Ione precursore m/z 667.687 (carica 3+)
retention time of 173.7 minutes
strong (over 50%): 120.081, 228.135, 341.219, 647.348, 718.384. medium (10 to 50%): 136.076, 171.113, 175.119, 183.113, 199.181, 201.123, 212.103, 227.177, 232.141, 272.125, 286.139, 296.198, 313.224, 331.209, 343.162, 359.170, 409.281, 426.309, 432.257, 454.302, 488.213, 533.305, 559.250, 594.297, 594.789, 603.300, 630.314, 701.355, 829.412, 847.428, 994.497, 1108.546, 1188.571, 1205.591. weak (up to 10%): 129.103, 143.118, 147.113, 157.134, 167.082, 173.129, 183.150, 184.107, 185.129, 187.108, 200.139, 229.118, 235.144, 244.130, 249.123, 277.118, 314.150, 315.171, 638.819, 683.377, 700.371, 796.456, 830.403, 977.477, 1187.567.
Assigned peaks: 120.081 (imm. F), 143.118 (GL-CO internal), 171.113 (GL internal), 173.129 (TV-CO internal), 175.119 (y1), 183.113 (TV-H2O internal), 184.107 (PN-CO internal), 199.181 (LL-CO internal), 200.139 (a3), 201.123 (TV internal), 212.103 (PN internal), 227.177 (LL internal), 228.135 (b3), 232.141 (y2), 249.123 (FE-CO internal), 272.125 (GDV internal), 277.118 (FE internal), 286.139 (LGD internal), 313.224 (a4), 315.171 (y6-H2O++), 331.209 (y3), 341.219 (b4), 343.162 (GDVA internal), 359.170 (PNF internal), 426.309 (a5), 432.257 (y4), 454.302 (b5), 488.213 (PNFE internal), 533.305 (y5), 559.250 (PNFEA internal), 594.297 (y11-H2O++), 594.789 (y11-NH3++), 603.300 (y11++), 638.819 (y12++), 647.348 (y6), 700.371 (y7-H2O), 701.355 (y7-NH3), 718.384 (y7), 796.456 (b9), 829.412 (y8-H2O), 830.403 (y8-NH3), 847.428 (y8), 977.477 (y9-NH3), 994.497 (y9), 1108.546 (y10), 1188.571 (y11-NH3), 1205.591 (y11)
Likeliest peptide: GGLLLGDVAPNFEANTTVGR, 0.99
Molecular formula: C87H141N25O29
Monoisotopic mass: 2000.0327 Da
Explained intensity: 88%
Bond coverage: 15 of 19
Species: Homo sapiens
Precursor neutral mass: 2000.039 Da
Order taken from the database: G1-L3, G6-V8

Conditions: The sample was prepared from Homo sapiens. Experimental condition: method: Q Exactive, LC-MS/MS. Acquired with HCD fragmentation.